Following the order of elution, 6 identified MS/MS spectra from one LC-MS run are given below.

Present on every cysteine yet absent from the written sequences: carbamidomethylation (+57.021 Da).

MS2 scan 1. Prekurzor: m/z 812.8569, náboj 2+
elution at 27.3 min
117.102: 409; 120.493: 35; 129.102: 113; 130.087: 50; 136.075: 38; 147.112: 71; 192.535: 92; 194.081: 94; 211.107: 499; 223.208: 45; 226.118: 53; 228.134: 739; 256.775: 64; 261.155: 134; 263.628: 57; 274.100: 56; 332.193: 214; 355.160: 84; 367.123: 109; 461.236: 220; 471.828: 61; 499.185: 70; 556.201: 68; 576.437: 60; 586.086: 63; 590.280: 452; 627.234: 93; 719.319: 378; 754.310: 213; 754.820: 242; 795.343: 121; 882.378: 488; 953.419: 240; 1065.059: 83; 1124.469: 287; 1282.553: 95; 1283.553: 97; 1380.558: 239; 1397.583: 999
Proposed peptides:
1) VQN(+0.98)GTGNAYEEEANK (99%)
What each peak is: 129.102 -> y_1-H2O+, 130.087 -> y_1-NH3+, 136.075 -> Y immonium, 147.112 -> y_1+, 211.107 -> b_2-NH3+, 228.134 -> b_2+, 261.155 -> y_2+, 332.193 -> y_3+, 461.236 -> y_4+, 590.280 -> y_5+, 719.319 -> y_6+, 754.310 -> y_14-H2O++, 882.378 -> y_7+, 953.419 -> y_8+, 1282.553 -> y_12+, 1283.553 -> y_12+ M+1, 1380.558 -> y_13-NH3+, 1397.583 -> y_13+

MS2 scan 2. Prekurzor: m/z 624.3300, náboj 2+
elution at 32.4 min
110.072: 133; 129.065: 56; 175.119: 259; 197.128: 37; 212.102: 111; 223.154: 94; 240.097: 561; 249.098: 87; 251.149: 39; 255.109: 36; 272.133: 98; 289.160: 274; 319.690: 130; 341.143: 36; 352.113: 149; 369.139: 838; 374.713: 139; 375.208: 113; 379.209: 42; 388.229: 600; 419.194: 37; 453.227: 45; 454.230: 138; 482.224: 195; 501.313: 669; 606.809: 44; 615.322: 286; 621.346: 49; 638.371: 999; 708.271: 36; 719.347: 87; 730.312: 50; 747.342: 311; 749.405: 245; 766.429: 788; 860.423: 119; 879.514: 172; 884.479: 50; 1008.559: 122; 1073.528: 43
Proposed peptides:
1) (-17.03)-QQEIQHIVNR (99%)
What each peak is: 110.072 -> H immonium, 175.119 -> y_1+, 212.102 -> a_2+, 223.154 -> internal HI-CO, 240.097 -> b_2+, 251.149 -> internal HI, 272.133 -> y_2-NH3+, 289.160 -> y_2+, 319.690 -> y_5++, 341.143 -> a_3+, 352.113 -> b_3-NH3+, 369.139 -> b_3+, 375.208 -> y_6-NH3++, 379.209 -> internal IQH, 388.229 -> y_3+, 454.230 -> a_4+, 482.224 -> b_4+, 501.313 -> y_4+, 615.322 -> p-H2O++, 621.346 -> y_5-NH3+, 638.371 -> y_5+, 719.347 -> a_6+, 730.312 -> b_6-NH3+, 747.342 -> b_6+, 749.405 -> y_6-NH3+, 766.429 -> y_6+, 860.423 -> b_7+, 879.514 -> y_7+, 1008.559 -> y_8+, 1073.528 -> b_9+

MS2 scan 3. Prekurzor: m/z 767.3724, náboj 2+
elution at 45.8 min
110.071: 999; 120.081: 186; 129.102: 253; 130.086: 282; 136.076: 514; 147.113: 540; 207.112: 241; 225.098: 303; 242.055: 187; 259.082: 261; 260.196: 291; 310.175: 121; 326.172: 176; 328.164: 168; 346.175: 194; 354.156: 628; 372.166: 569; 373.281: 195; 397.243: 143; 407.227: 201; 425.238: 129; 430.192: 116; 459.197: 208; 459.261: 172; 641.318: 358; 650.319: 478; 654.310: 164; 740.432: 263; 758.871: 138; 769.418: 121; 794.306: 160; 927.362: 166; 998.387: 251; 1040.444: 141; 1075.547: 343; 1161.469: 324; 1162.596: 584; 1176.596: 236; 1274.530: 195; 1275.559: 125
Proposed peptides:
1) SFHSGYDFGYLIK (99%)
What each peak is: 110.071 -> H immonium, 120.081 -> F immonium, 129.102 -> y_1-H2O+, 130.086 -> y_1-NH3+, 136.076 -> Y immonium, 147.113 -> y_1+, 207.112 -> a_2+, 225.098 -> internal HS, 260.196 -> y_2+, 354.156 -> b_3-H2O+, 372.166 -> b_3+, 373.281 -> y_3+, 459.197 -> b_4+, 641.318 -> y_11-H2O++, 650.319 -> y_11++, 740.432 -> y_6+, 758.871 -> p-NH3++, 794.306 -> b_7+, 998.387 -> b_9+, 1075.547 -> y_9+, 1161.469 -> b_10+, 1162.596 -> y_10+, 1274.530 -> b_11+

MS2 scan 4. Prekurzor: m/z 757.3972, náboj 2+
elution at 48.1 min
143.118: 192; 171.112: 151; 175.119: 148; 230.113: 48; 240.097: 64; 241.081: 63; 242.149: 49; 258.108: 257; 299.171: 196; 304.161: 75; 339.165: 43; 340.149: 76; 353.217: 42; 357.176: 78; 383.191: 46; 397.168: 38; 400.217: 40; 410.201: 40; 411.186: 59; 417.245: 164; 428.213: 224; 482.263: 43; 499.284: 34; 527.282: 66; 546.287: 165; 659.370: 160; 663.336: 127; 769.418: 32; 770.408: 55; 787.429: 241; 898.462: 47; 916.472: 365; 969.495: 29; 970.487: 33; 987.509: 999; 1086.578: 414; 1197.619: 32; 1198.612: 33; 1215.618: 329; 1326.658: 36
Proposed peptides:
1) GLQEVAEQLELER (99%)
What each peak is: 143.118 -> a_2+, 171.112 -> b_2+, 175.119 -> y_1+, 230.113 -> internal QE-CO, 240.097 -> internal QE-H2O, 242.149 -> internal LQ, 258.108 -> internal QE, 299.171 -> b_3+, 304.161 -> y_2+, 339.165 -> internal QEV-H2O, 357.176 -> internal QEV, 400.217 -> y_3-NH3+, 410.201 -> b_4-H2O+, 411.186 -> b_4-NH3+, 417.245 -> y_3+, 428.213 -> b_4+, 499.284 -> a_5+, 527.282 -> b_5+, 546.287 -> y_4+, 659.370 -> y_5+, 663.336 -> y_11-H2O++, 769.418 -> y_6-H2O+, 770.408 -> y_6-NH3+, 787.429 -> y_6+, 898.462 -> y_7-H2O+, 916.472 -> y_7+, 969.495 -> y_8-H2O+, 970.487 -> y_8-NH3+, 987.509 -> y_8+, 1086.578 -> y_9+, 1197.619 -> y_10-H2O+, 1215.618 -> y_10+, 1326.658 -> y_11-NH3+

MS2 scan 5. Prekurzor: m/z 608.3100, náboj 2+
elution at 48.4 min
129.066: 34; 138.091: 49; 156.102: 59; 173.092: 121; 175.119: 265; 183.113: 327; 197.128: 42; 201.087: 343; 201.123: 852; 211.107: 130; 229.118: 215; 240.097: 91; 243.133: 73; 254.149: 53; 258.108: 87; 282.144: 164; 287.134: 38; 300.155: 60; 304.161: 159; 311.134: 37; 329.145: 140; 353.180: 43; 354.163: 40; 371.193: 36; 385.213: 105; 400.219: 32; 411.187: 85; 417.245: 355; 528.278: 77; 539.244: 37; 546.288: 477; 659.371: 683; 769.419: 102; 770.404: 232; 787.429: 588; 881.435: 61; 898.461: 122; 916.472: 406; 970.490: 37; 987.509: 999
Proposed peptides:
1) EVAEQLELER (90%)
What each peak is: 173.092 -> internal AE-CO, 175.119 -> y_1+, 201.087 -> internal AE, 201.123 -> a_2+, 211.107 -> b_2-H2O+, 229.118 -> b_2+, 240.097 -> internal EQ-H2O, 243.133 -> internal LE, 258.108 -> internal EQ, 282.144 -> b_3-H2O+, 287.134 -> y_2-NH3+, 300.155 -> b_3+, 304.161 -> y_2+, 311.134 -> internal AEQ-H2O, 329.145 -> internal AEQ, 353.180 -> internal EQL-H2O, 371.193 -> internal EQL, 385.213 -> y_6-H2O++, 400.219 -> y_3-NH3+, 411.187 -> b_4-H2O+, 417.245 -> y_3+, 528.278 -> y_4-H2O+, 539.244 -> b_5-H2O+, 546.288 -> y_4+, 659.371 -> y_5+, 769.419 -> y_6-H2O+, 770.404 -> y_6-NH3+, 787.429 -> y_6+, 898.461 -> y_7-H2O+, 916.472 -> y_7+, 970.490 -> y_8-NH3+, 987.509 -> y_8+

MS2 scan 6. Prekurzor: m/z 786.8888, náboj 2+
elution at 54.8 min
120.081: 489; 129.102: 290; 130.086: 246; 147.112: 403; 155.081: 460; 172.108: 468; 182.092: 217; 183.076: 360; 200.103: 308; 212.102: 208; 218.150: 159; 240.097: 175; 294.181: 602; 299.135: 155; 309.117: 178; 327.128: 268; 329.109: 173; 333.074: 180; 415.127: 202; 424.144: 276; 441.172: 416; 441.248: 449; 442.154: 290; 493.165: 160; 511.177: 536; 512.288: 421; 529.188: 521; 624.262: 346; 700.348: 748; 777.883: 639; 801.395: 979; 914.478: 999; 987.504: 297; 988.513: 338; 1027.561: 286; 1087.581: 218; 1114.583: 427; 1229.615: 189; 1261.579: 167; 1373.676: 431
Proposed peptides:
1) QAGSDSLLTGMAFFK (99%)
What each peak is: 120.081 -> F immonium, 129.102 -> y_1-H2O+, 130.086 -> y_1-NH3+, 147.112 -> y_1+, 172.108 -> a_2+, 182.092 -> b_2-H2O+, 183.076 -> b_2-NH3+, 200.103 -> b_2+, 240.097 -> b_3-NH3+, 294.181 -> y_2+, 327.128 -> b_4-NH3+, 441.172 -> b_5-H2O+, 441.248 -> y_3+, 442.154 -> b_5-NH3+, 512.288 -> y_4+, 529.188 -> b_6-NH3+, 700.348 -> y_6+, 777.883 -> p-H2O++, 801.395 -> y_7+, 914.478 -> y_8+, 1027.561 -> y_9+, 1229.615 -> y_11+, 1261.579 -> b_13-H2O+, 1373.676 -> y_13+

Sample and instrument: Species of origin: Homo sapiens. MS2 fragmentation method: HCD.